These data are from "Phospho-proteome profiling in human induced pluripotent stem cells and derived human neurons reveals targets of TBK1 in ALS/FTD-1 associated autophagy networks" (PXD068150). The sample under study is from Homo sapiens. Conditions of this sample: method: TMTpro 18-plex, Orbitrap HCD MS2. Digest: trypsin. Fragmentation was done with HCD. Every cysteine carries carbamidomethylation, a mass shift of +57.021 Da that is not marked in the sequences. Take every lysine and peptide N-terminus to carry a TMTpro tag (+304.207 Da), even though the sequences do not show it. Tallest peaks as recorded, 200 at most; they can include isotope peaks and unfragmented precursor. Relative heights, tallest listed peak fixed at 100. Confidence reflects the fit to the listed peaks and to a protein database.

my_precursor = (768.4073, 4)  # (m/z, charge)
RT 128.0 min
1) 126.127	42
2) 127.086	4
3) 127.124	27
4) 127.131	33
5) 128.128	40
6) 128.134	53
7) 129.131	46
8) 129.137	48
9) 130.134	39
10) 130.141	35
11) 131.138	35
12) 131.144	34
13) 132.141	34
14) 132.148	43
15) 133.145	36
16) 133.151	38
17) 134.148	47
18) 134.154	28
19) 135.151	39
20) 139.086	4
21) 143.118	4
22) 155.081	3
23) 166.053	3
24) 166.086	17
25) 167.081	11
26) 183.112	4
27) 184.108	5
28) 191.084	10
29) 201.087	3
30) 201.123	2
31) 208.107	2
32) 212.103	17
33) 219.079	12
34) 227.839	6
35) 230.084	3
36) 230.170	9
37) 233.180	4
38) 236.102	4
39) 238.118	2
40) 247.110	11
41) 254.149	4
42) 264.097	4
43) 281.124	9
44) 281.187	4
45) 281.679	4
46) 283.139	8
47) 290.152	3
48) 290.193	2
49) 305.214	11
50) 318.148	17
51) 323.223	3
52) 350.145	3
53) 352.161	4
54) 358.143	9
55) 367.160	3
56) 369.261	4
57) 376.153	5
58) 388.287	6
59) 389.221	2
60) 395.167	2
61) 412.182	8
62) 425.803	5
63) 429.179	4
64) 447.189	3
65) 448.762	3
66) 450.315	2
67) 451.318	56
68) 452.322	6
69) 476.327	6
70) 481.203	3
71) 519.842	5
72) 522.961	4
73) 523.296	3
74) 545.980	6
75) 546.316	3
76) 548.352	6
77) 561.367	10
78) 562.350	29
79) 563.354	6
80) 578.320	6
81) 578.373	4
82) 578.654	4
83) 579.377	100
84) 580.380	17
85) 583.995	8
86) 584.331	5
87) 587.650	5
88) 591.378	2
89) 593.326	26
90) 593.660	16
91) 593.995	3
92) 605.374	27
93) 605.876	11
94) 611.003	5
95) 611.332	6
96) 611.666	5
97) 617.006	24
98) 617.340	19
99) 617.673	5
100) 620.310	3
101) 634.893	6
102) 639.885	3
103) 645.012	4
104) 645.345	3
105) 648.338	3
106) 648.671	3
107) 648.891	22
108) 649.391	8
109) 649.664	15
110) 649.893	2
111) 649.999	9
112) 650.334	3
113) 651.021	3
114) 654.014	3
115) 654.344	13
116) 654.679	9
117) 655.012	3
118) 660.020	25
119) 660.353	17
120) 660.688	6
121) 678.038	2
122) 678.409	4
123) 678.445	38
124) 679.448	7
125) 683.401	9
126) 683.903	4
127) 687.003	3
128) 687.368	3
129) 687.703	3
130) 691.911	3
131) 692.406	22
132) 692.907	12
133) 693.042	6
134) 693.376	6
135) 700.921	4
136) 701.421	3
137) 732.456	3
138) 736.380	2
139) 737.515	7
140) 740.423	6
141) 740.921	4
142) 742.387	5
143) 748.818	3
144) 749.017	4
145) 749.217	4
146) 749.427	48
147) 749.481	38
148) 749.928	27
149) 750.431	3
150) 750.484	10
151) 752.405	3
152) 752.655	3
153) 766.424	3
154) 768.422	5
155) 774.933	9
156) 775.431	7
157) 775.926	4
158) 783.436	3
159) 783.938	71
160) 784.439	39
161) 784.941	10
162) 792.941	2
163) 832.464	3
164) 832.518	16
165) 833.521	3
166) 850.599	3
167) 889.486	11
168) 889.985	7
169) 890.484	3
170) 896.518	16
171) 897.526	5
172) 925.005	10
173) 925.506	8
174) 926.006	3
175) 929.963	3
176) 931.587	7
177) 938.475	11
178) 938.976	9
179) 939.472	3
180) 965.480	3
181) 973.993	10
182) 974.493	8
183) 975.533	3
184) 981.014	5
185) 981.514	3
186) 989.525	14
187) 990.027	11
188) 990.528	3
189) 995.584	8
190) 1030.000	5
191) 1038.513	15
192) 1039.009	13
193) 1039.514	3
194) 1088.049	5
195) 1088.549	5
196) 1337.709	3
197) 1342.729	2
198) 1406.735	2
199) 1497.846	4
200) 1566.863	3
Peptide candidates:
* KITSGNSSNS[+79.9663]PNAEVM[+15.9949]AVQK (probable)
PTMs: phosphorylation on S10 and oxidation on M16; Elemental formula: C108[13C]21H220N29[15N]6O45PS; Calculated mass: 3069.5988 Da; Backbone bonds with an ion: 17 of 19; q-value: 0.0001; Protein: Activating transcription factor 7-interacting protein 2 (ATF7IP2, Q5U623); Measured neutral mass: 3069.600 Da; Order not shown by the fragments: S10-N12
Fragment ions:
* 451.318 = y1
* 579.377 = y2
* 290.193 = y2++
* 678.445 = y3
* 749.481 = y4
* 896.518 = y5
* 448.762 = y5++
* 995.584 = y6
* 737.515 = b1
* 369.261 = b1++
* 850.599 = b2
* 425.803 = b2++
* 476.327 = b3++
* 519.842 = b4++
* 548.352 = b5++
* 605.374 = b6++
* 648.891 = b7++
* 692.406 = b8++
* 1497.846 = b9
* 749.427 = b9++
* 938.475 = b12++
* 973.993 = b13++
* 1038.513 = b14++
* 1088.049 = b15++
* 561.367 = y2-H2O
* 562.350 = y2-NH3
* 281.679 = y2-NH3++
* 732.456 = y4-NH3
* 832.518 = y5-CH4SO
* 931.587 = y6-CH4SO
* 639.885 = b7-H2O++
* 683.401 = b8-H2O++
* 740.423 = b9-H2O++
* 1566.863 = b10-H3PO4
* 783.938 = b10-H3PO4++
* 832.464 = b11-H3PO4++
* 889.486 = b12-H3PO4++
* 929.963 = b12-NH3++
* 925.005 = b13-H3PO4++
* 965.480 = b13-NH3++
* 989.525 = b14-H3PO4++
* 1030.000 = b14-NH3++
* 752.405 = precursor-CH4SO++++
* 184.108 = int(PN-CO)
* 191.084 = int(M[+15.9949]A-CO)
* 201.087 = int(AE)
* 212.103 = int(PN)
* 219.079 = int(M[+15.9949]A)
* 247.110 = int(VM[+15.9949])
* 283.139 = int(PNA)
* 318.148 = int(VM[+15.9949]A)
* 358.143 = int(EVM[+15.9949]-H2O)
* 376.153 = int(EVM[+15.9949])
* 412.182 = int(PNAE)
* 447.189 = int(AEVM[+15.9949])
* 305.214 = intact tag
* 126.127 = tag reporter
* 127.124 = tag reporter
* 127.131 = tag reporter
* 128.128 = tag reporter
* 128.134 = tag reporter
* 129.131 = tag reporter
* 129.137 = tag reporter
* 130.134 = tag reporter
* 130.141 = tag reporter
* 131.138 = tag reporter
* 131.144 = tag reporter
* 132.141 = tag reporter
* 132.148 = tag reporter
* 133.145 = tag reporter
* 133.151 = tag reporter
* 134.148 = tag reporter
* 134.154 = tag reporter
* 135.151 = tag reporter
* 452.322 = y1 isotope
* 563.354 = y2-NH3 isotope
* 580.380 = y2 isotope
* 605.876 = b6++ isotope
* 649.391 = b7++ isotope
* 649.893 = b7++ 2nd isotope
* 679.448 = y3 isotope
* 683.903 = b8-H2O++ isotope
* 692.907 = b8++ isotope
* 740.921 = b9-H2O++ isotope
* 749.928 = b9++ isotope
* 750.431 = b9++ 2nd isotope
* 750.484 = y4 isotope
* 752.655 = precursor-CH4SO++++ isotope
* 784.439 = b10-H3PO4++ isotope
* 784.941 = b10-H3PO4++ 2nd isotope
* 833.521 = y5-CH4SO isotope
* 889.985 = b12-H3PO4++ isotope
* 890.484 = b12-H3PO4++ 2nd isotope
* 897.526 = y5 isotope
* 925.506 = b13-H3PO4++ isotope
* 926.006 = b13-H3PO4++ 2nd isotope
* 938.976 = b12++ isotope
* 939.472 = b12++ 2nd isotope
* 974.493 = b13++ isotope
* 990.027 = b14-H3PO4++ isotope
* 990.528 = b14-H3PO4++ 2nd isotope
* 1039.009 = b14++ isotope
* 1039.514 = b14++ 2nd isotope
* 1088.549 = b15++ isotope